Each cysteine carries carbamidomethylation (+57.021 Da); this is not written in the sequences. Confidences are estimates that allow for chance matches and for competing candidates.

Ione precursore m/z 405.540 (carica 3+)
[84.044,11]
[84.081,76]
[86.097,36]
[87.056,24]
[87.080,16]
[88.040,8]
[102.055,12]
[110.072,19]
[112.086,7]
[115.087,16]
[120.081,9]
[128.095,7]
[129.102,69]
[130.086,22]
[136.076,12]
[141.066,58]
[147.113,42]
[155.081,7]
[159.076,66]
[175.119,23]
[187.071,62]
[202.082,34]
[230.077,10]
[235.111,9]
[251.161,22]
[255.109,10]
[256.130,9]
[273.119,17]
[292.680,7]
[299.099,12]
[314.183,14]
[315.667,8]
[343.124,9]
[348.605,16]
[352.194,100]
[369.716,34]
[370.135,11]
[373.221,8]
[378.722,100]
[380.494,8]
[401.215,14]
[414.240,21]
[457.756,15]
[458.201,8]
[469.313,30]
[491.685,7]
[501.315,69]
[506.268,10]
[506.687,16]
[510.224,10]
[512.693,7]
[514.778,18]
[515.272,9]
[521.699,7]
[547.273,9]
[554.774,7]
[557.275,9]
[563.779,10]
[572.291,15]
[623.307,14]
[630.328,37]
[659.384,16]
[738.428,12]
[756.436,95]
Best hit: ADNSAPGTPTRK, probability 90%
PTMs: none
Share of listed intensity explained: 60%
Bond coverage: 8 of 11
Species: Homo sapiens
Identified fragments: y7²⁺ at 378.722, y7 at 756.436, K-NH3 immonium at 84.081, y1-H2O at 129.102, y4 at 501.315, a2 at 159.076, b2 at 187.071, y1 at 147.113, NS internal at 202.082, y7-H2O²⁺ at 369.716, N immonium at 87.056, y1-NH3 at 130.086, y4²⁺ at 251.161, y8²⁺ at 414.240, y10²⁺ at 514.778, a3 at 273.119, y6 at 659.384, y9²⁺ at 457.756, y11²⁺ at 572.291, y7-H2O at 738.428, b4-H2O at 370.135, y10-NH3²⁺ at 506.268, DN internal at 230.077, y11-NH3²⁺ at 563.779, SAP internal at 256.130, D immonium at 88.040, PG internal at 155.081, y5-H2O²⁺ at 292.680, R-NH3 immonium at 112.086

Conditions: The sample derives from Homo sapiens. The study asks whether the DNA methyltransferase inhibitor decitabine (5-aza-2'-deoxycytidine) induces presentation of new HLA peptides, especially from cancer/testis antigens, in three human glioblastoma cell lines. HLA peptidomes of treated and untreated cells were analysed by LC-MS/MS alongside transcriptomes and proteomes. Tandem mass spectra were obtained by HCD.